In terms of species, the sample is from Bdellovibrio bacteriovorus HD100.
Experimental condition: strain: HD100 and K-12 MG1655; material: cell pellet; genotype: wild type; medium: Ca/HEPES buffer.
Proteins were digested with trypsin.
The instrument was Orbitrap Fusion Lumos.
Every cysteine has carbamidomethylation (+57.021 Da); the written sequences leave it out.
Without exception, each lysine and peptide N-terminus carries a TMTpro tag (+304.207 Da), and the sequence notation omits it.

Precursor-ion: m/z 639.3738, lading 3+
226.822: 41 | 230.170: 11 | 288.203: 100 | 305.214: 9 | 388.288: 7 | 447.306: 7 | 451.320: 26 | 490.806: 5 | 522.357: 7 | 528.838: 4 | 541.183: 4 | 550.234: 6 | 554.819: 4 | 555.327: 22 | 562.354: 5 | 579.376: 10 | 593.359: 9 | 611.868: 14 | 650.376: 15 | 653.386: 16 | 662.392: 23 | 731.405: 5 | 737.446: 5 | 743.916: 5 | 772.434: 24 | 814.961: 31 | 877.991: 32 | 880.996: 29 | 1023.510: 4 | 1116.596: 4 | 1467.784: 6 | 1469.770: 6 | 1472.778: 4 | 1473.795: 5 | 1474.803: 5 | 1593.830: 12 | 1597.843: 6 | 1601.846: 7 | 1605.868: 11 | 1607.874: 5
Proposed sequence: GKVYENLTDIR, probability 99%
Mods: only the fixed ones; Backbone bonds with an ion: 5 of 10; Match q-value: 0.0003; Species: Bdellovibrio bacteriovorus; Order taken from the database: G1-V3, L7-D9, I10-R11
Peak annotations:
288.203,y2
305.214,intact tag
447.306,b3^2
528.838,b4^2
593.359,b5^2
650.376,b6^2
731.405,y6
814.961,b9^2
1023.510,y8